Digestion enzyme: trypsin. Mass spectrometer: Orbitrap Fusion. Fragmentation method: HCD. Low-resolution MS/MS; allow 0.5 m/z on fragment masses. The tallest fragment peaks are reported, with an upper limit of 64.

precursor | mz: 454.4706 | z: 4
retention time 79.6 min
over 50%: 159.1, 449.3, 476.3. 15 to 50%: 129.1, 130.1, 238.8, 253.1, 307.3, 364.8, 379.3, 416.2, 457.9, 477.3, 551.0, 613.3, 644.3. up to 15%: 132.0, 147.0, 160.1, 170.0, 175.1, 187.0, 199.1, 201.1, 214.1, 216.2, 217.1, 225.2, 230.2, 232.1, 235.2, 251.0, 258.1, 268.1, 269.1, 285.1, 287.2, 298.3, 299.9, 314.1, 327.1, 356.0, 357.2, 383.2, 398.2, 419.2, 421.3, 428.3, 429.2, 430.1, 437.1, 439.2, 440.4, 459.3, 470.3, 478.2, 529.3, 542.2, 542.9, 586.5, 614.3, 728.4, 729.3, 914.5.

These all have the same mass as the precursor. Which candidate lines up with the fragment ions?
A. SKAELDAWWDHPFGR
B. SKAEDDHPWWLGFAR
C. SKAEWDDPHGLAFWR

SKAELDAWWDHPFGR, option A. Ion matches (b and y): 19 for A, 8 for B and 5 for C.

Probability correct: 99%
Identified fragments: 159.1 (imm. W), 175.1 (y1+), 199.1 (b2-NH3+), 214.1 (y2-H2O+), 216.2 (b2+), 232.1 (y2+), 238.8 (y4++), 269.1 (b3-H2O+), 287.2 (b3+), 307.3 (y5++), 364.8 (y6++), 379.3 (y3+), 398.2 (b4-H2O+), 416.2 (b4+), 457.9 (y7++), 459.3 (y4-NH3+), 476.3 (y4+), 477.3 (y4+ isotope), 529.3 (b5+), 551.0 (y8++), 586.5 (y9++), 613.3 (y5+), 614.3 (y5+ isotope), 644.3 (b6+), 728.4 (y6+), 729.3 (y6+ isotope), 914.5 (y7+)